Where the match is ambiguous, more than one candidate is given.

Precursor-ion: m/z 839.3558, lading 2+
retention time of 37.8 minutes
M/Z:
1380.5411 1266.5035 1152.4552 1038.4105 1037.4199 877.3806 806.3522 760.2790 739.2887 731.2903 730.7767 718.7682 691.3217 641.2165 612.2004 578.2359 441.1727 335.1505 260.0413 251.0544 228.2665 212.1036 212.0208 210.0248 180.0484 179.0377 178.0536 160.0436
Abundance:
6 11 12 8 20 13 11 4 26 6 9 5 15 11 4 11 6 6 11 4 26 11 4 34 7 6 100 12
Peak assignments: 335.15 y2, 441.17 PNND internal, 578.24 y4, 691.32 y5, 730.78 y12-NH3++, 739.29 y12++, 806.35 y6, 877.38 y7, 1037.42 y8, 1152.46 y9, 1266.50 y10, 1380.54 y11
Candidates:
  LSPNNDC(cam)ADINEC(cam)R - 0.99
Modifications: carbamidomethylation on C7 and carbamidomethylation on C13
Molecular formula: C64H104N22O27S2
Theoretical neutral mass: 1676.6883 Da
Mass error: +5.2 ppm
Bond coverage: 10 of 13

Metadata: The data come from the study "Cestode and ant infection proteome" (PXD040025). Sample origin: Temnothorax nylanderi. Digestion: trypsin. The spectra come from Q Exactive HF, and fragmentation was by HCD.